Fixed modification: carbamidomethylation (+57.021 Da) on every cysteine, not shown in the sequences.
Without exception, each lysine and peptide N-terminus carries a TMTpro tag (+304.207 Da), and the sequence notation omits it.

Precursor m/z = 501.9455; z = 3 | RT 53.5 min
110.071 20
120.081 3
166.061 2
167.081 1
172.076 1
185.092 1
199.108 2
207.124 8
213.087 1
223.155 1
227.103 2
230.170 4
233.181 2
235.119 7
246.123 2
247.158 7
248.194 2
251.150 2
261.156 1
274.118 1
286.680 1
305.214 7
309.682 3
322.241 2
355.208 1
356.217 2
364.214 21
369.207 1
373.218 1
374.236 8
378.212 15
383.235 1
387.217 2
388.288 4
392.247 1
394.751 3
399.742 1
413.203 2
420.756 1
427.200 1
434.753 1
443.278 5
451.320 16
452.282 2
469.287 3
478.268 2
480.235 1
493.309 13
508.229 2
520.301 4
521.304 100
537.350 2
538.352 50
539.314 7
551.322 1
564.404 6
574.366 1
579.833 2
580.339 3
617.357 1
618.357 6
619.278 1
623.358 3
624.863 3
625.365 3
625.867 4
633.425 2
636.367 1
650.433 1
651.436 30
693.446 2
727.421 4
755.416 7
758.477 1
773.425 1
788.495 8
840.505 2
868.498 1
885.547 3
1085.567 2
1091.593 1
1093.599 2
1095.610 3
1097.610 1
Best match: S[Phospho]FPHISK (confidence 90%); or S[Phospho]FPHLSK (confidence 10%)
Chemical formula: C54[13C]14H109N12[15N]4O19P
Calculated monoisotopic mass: 1502.8144 Da
Intensity explained: 65%
Residues whose order the peaks leave open: S1-F2
Ion assignments, taking the likeliest candidate: 110.071 [immonium H] | 120.081 [immonium F] | 207.124 [internal PH-CO] | 223.155 [internal HI-CO] | 235.119 [internal PH] | 251.150 [internal HI] | 305.214 [whole tag] | 378.212 [b4-H3PO4²⁺] | 394.751 [y4²⁺] | 427.200 [b4²⁺] | 434.753 [b5-H3PO4²⁺] | 443.278 [y5²⁺] | 451.320 [y1] | 469.287 [p-H3PO4³⁺] | 478.268 [b6-H3PO4²⁺] | 521.304 [b2-H3PO4] | 538.352 [y2] | 618.357 [b3-H3PO4] | 619.278 [b2] | 633.425 [y3-H2O] | 651.436 [y3] | 755.416 [b4-H3PO4] | 788.495 [y4] | 868.498 [b5-H3PO4] | 885.547 [y5]

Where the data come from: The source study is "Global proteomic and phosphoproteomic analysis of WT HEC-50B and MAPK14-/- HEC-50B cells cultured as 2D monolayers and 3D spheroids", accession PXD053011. Origin (species): Homo sapiens. Recorded for this sample: strain: HEC-50B; material: cells; time: 12 days culture; extract: phosphopeptides (Fe-NTA enrichment); mixed conditions: wild type and MAPK14 knockout, 2D monolayer and 3D spheroid; fraction: 2. Proteolysis: trypsin. MS2 spectra: HCD, acquired on Orbitrap Exploris 480.